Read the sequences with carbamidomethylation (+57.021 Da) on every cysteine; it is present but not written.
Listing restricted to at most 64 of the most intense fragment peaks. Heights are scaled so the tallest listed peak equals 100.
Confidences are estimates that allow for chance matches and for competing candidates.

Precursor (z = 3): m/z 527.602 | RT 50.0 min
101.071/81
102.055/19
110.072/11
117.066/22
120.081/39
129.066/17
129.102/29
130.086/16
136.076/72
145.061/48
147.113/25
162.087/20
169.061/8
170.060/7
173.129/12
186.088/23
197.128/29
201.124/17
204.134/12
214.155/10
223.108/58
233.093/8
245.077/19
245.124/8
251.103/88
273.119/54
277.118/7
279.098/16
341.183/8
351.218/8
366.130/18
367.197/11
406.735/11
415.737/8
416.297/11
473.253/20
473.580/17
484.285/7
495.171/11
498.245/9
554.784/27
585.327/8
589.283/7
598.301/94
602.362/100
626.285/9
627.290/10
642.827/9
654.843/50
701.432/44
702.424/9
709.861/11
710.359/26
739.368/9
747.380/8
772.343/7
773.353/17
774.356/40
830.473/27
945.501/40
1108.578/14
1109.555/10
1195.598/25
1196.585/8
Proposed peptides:
#1 SGQISYDEVGERIK 99%
Formula: C67H109N19O25 | Calculated monoisotopic mass: 1579.7842 Da | Share of listed intensity explained: 76% | Protein: Desmoplakin (DSP, P15924) | Species: Homo sapiens | Measured neutral mass: 1579.784 Da | Stretches of unproven order: G10-E11, R12-I13
Matched peaks: 101.07 is immonium Q | 102.06 is immonium E | 117.07 is a2 | 129.10 is y1-H2O | 130.09 is y1-NH3 | 136.08 is immonium Y | 145.06 is b2 | 147.11 is y1 | 173.13 is IS-CO internal | 186.09 is GQ internal | 201.12 is IS internal | 223.11 is SY-CO internal | 233.09 is SY-H2O internal | 245.08 is DE internal | 245.12 is a3 | 251.10 is SY internal | 273.12 is b3 | 279.10 is YD internal | 351.22 is y6^2 | 366.13 is SYD internal | 406.74 is y7-H2O^2 | 415.74 is y7^2 | 416.30 is y3 | 473.25 is y8^2 | 495.17 is SYDE internal | 554.78 is y9^2 | 598.30 is y10^2 | 602.36 is y5 | 654.84 is y11^2 | 701.43 is y6 | 709.86 is y12-H2O^2 | 710.36 is y12-NH3^2 | 747.38 is y13^2 | 830.47 is y7 | 945.50 is y8 | 1195.60 is y10

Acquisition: Sample origin: Homo sapiens. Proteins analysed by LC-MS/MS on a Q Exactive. Recorded for this sample: method: Q Exactive, LC-MS/MS. Fragment ions were generated by HCD.